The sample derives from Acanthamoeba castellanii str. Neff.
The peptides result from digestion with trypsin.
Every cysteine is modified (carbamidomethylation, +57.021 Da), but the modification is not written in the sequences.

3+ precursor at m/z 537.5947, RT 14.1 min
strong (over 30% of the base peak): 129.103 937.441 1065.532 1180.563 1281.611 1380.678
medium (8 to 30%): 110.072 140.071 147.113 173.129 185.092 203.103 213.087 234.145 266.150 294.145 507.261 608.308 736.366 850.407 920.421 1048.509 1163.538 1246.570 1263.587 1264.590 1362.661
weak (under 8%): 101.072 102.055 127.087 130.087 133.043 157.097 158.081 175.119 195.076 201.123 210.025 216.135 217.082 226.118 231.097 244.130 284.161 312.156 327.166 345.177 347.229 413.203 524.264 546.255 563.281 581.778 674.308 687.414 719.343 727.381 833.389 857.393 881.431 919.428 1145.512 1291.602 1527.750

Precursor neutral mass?
M = (m/z − 1.00728) × 3 = 1609.762 Da.

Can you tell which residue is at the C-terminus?
Lysine, K.

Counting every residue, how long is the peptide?
The peptide is 14 residues long.

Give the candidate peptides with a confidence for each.
ETVTDKSNQTCLSK, 99%

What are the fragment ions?
| m/z | ion |
|---|---|
| 147.113 | y1 |
| 234.145 | y2 |
| 347.229 | y3 |
| 507.261 | y4 |
| 608.308 | y5 |
| 736.366 | y6 |
| 850.407 | y7 |
| 937.441 | y8 |
| 1065.532 | y9 |
| 1180.563 | y10 |
| 1281.611 | y11 |
| 1380.678 | y12 |
| 231.097 | b2 |
| 129.103 | y1-H2O |
| 130.087 | y1-NH3 |
| 216.135 | y2-H2O |
| 719.343 | y6-NH3 |
| 833.389 | y7-NH3 |
| 919.428 | y8-H2O |
| 920.421 | y8-NH3 |
| 1048.509 | y9-NH3 |
| 524.264 | y9-H2O++ |
| 1163.538 | y10-NH3 |
| 581.778 | y10-H2O++ |
| 1264.590 | y11-NH3 |
| 1362.661 | y12-H2O |
| 213.087 | b2-H2O |
| 312.156 | b3-H2O |
| 413.203 | b4-H2O |
| 857.393 | b8-H2O |
| 102.055 | a1 |
| 203.103 | a2 |
| 173.129 | internal TV-CO |
| 201.123 | internal TV |
| 217.082 | internal TD |
| 244.130 | internal DK |
| 327.166 | internal TDK-H2O |
| 345.177 | internal TDK |
| 101.072 | imm(Q) |
| 133.043 | imm(C(cam)) |

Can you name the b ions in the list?
b2.

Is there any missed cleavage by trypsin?
missed=1; after K6.

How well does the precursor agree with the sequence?
Against the calculated m/z of 537.5945, the error is +0.3 ppm.